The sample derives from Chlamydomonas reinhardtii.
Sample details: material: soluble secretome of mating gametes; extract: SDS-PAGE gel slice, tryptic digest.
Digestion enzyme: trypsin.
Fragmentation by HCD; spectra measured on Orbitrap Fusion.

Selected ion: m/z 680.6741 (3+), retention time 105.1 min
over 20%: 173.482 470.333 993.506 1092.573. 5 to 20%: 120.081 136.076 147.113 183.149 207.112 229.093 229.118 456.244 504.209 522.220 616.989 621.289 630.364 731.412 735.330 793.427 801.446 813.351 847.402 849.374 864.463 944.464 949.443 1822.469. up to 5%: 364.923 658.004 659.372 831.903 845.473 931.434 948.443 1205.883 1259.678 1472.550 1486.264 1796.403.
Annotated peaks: y1 +K (147.11); y4 +PII (470.33); y5 +C[Carbamidomethyl] (630.36); y6 +Y (793.43); y7 +A (864.46); y8 +E (993.51); y9 +V (1092.57); b5 (522.22); b6 +V (621.29); b7 +N (735.33); b8 +N (849.37); b9 +V (948.44); b5-H2O (504.21); a2 (207.11); internal NN (229.09); internal VE (229.12); immonium F (120.08); immonium Y (136.08); b9 M+1 (949.44)
Best candidate: FSTDAVNNVVEAYC[Carbamidomethyl]PIIK
Confidence in the match: secure, 99%
Mods: carbamidomethylation on C14
Elemental formula: C91H142N22O29S
Calculated monoisotopic mass: 2039.0034 Da
Explained intensity: 56%
Observed mass: 2039.000 Da
Residues the ladder does not order: F1-A5, P15-I17